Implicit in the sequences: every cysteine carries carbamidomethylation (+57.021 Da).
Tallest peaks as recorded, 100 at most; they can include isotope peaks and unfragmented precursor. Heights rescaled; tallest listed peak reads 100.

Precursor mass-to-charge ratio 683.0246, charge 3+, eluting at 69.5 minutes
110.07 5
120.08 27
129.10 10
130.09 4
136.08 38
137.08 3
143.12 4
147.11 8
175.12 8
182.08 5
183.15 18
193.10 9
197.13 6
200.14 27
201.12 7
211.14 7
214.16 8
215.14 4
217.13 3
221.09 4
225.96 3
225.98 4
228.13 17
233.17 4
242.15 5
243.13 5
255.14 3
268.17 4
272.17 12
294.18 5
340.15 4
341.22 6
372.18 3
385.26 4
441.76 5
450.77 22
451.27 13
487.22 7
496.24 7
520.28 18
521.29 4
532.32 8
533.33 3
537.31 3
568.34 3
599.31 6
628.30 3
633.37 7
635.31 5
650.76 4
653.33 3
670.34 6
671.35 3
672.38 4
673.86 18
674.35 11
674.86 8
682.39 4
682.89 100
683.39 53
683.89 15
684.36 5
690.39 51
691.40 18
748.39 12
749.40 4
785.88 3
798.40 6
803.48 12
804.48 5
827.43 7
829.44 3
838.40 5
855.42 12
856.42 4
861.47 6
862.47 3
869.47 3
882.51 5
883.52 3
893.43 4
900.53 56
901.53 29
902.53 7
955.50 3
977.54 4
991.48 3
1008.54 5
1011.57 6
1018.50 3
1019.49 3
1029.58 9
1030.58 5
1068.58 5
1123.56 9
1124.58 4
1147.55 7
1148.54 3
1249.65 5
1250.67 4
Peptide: NILEEAQGYEPIGTFIPR (near certain, 99%)
PTMs: none
Elemental formula: C93H143N23O29
Theoretical neutral mass: 2046.0422 Da
Error: +4.8 ppm
Bond coverage: 15 of 17
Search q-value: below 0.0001
Residues the ladder does not order: N1-I2
Assignments:
m/z 120.08: imm. F
m/z 136.08: imm. Y
m/z 137.08: imm. Y iso1
m/z 175.12: y1+
m/z 183.15: PI-CO internal
m/z 193.10: GY-CO internal
m/z 200.14: a2+
m/z 211.14: PI internal
m/z 215.14: LE-CO internal
m/z 221.09: GY internal
m/z 228.13: b2+
m/z 243.13: LE internal
m/z 255.14: y2-NH3+
m/z 268.17: PIG internal
m/z 272.17: y2+
m/z 341.22: b3+
m/z 372.18: LEE internal
m/z 385.26: y3+
m/z 441.76: y8-H2O++
m/z 450.77: y8++
m/z 451.27: y8++ iso1
m/z 532.32: y4+
m/z 533.33: y4+ iso1
m/z 599.31: b5+
m/z 633.37: y5+
m/z 670.34: b6+
m/z 671.35: b6+ iso1
m/z 672.38: y6-H2O+
m/z 690.39: y6+
m/z 691.40: y6+ iso1
m/z 798.40: b7+
m/z 803.48: y7+
m/z 804.48: y7+ iso1
m/z 838.40: b8-NH3+
m/z 855.42: b8+
m/z 856.42: b8+ iso1
m/z 882.51: y8-H2O+
m/z 900.53: y8+
m/z 901.53: y8+ iso1
m/z 902.53: y8+ iso2
m/z 1011.57: y9-H2O+
m/z 1018.50: b9+
m/z 1029.58: y9+
m/z 1030.58: y9+ iso1
m/z 1147.55: b10+
m/z 1249.65: y11+

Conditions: Organism(s): Scophthalmus maximus. Sample conditions: material: liver lipid droplets; time: 48 hours post-injection; treatment: PBS injection (control). Proteins were cut into peptides with trypsin. The instrument was Q Exactive HF, and the fragmentation method was HCD.